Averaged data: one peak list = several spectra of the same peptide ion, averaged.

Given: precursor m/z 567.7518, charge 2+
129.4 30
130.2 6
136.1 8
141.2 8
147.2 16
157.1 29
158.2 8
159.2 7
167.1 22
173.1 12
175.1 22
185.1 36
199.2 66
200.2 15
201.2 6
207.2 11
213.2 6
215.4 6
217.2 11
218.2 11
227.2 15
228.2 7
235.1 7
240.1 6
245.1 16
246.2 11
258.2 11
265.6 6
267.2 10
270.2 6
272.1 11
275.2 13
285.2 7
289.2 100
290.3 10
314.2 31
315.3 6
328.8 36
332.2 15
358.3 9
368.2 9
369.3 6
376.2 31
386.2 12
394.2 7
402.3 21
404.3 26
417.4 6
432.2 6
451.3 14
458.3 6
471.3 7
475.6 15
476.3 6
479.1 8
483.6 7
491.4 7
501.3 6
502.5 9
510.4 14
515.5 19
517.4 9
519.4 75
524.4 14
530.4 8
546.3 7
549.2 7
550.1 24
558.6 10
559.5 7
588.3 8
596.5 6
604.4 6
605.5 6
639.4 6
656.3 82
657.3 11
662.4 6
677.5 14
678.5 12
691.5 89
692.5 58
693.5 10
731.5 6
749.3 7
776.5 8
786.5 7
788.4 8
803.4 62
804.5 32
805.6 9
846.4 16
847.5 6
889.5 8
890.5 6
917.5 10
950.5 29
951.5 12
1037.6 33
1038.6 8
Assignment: PSFFHDDNR
Posterior probability: 0.99
Modifications: none
Monoisotopic mass: 1133.4890 Da
Explained intensity: 46%
Backbone bonds with an ion: 8 of 8
Residues whose order the peaks leave open: none
Assignments: 289.2 y2, 656.3 y5, 519.4 y4, 803.4 y6, 328.8 y5++, 185.1 b2, 1037.6 y8, 804.5 y6 isotope, 314.2 b3-H2O, 950.5 y7, 157.1 a2 or y1-H2O, 404.3 y3, 167.1 b2-H2O, 175.1 y1, 402.3 y6++, 846.4 b7, 332.2 b3, 451.3 a4, 951.5 y7 isotope, 386.2 y3-H2O, 657.3 y5 isotope, 588.3 a5, 1038.6 y8 isotope, 639.4 y5-NH3, 731.5 b6, 501.3 y4-H2O, 847.5 b7 isotope

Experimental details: This sample is of Zea mays origin. Fragmentation was done with HCD. Fragments were measured at unit resolution, so match them within 0.5 m/z.